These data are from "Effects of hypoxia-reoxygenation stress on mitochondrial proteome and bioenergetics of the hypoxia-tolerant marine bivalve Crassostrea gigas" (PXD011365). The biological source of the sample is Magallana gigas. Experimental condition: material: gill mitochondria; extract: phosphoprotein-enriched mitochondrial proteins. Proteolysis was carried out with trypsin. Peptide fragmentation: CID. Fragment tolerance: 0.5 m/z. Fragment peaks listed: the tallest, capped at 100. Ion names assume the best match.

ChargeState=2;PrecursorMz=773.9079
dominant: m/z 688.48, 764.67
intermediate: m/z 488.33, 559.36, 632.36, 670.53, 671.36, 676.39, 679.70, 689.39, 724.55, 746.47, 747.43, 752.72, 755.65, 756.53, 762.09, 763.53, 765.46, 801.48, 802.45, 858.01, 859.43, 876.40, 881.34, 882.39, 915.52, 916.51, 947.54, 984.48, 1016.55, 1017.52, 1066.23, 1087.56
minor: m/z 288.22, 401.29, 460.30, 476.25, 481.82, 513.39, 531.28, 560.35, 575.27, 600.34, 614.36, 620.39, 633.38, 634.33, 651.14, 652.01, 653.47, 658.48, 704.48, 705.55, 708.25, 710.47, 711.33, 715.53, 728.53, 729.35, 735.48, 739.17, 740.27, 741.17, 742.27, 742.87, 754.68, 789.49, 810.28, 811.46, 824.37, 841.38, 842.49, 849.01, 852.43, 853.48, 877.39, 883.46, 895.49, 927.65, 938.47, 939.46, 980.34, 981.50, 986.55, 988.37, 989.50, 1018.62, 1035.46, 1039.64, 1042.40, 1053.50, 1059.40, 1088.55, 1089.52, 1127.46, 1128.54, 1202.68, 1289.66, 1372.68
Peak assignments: 476.25 -> y4, 575.27 -> y5 +V, 676.39 -> y6 +T, 789.49 -> y7 +L, 876.40 -> y8 +S, 947.54 -> y9 +A, 1202.68 -> y12 +IAA, 600.34 -> b7, 671.36 -> b8 +A, 1372.68 -> b15, 859.43 -> y8-NH3, 653.47 -> b8-H2O, 853.48 -> b10-H2O, 1053.50 -> b12-H2O, 764.67 -> prec-H2O(2+), 877.39 -> y8 13C
Candidate peptides:
  GTADIAAASLTVTAER | firm, 99%
Calculated mass: 1545.7999 Da
Error: +0.9 ppm
Bond coverage: 8 of 15
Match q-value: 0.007
Residues whose order the peaks leave open: G1-D4, I5-A7, T13-E15